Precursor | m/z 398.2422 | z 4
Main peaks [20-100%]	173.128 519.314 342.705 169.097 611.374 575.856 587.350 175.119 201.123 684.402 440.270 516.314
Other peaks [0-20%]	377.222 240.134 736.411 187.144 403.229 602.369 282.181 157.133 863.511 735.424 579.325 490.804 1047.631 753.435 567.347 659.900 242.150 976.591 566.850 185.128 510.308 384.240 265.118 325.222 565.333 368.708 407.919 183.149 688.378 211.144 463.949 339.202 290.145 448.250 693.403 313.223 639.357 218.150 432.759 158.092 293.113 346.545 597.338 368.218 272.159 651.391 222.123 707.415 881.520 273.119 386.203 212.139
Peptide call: SIAPAIGVKPPRLDR (firm, 99%)
Calculated mass: 1588.9413 Da; Precursor error: -1.0 ppm; Intensity explained: 76%; Source protein: Lon protease (lon, Q5LQ83); Precursor neutral mass: 1588.940 Da; Order not shown by the fragments: S1-I2, V8-K9
Peak identities: 157.133 (IA-CO internal), 158.092 (y1-NH3), 169.097 (AP internal), 173.128 (a2), 175.119 (y1), 185.128 (IA internal), 201.123 (b2), 240.134 (APA internal), 242.150 (AIG internal), 272.159 (b3), 273.119 (y2-NH3), 282.181 (IAP internal), 290.145 (y2), 325.222 (VKP internal), 339.202 (PAIG internal), 346.545 (y9^3), 368.218 (y6-H2O^2), 368.708 (y6-NH3^2), 377.222 (y6^2), 384.240 (y10^3), 386.203 (y3-NH3), 403.229 (y3), 407.919 (y11^3), 432.759 (y7-NH3^2), 440.270 (y12^3), 463.949 (y13^3), 490.804 (y8^2), 510.308 (y9-H2O^2), 516.314 (b11^2), 519.314 (y9^2), 566.850 (y10-H2O^2), 567.347 (y10-NH3^2), 575.856 (y10^2), 579.325 (PPRLD internal), 602.369 (y11-H2O^2), 611.374 (y11^2), 639.357 (y5-NH3), 651.391 (y12-NH3^2), 659.900 (y12^2), 735.424 (y6-H2O), 736.411 (y6-NH3), 753.435 (y6)

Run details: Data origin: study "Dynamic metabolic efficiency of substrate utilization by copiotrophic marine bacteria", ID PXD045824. Species in the dataset: Alteromonas macleodii and Ruegeria pomeroyi DSS-3. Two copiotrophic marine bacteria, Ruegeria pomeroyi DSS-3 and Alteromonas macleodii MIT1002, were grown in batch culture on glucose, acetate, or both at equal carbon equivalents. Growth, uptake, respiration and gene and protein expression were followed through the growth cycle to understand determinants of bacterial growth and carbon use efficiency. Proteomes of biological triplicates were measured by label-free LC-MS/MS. Proteolysis: trypsin. Mass spectrometer used: Orbitrap Fusion.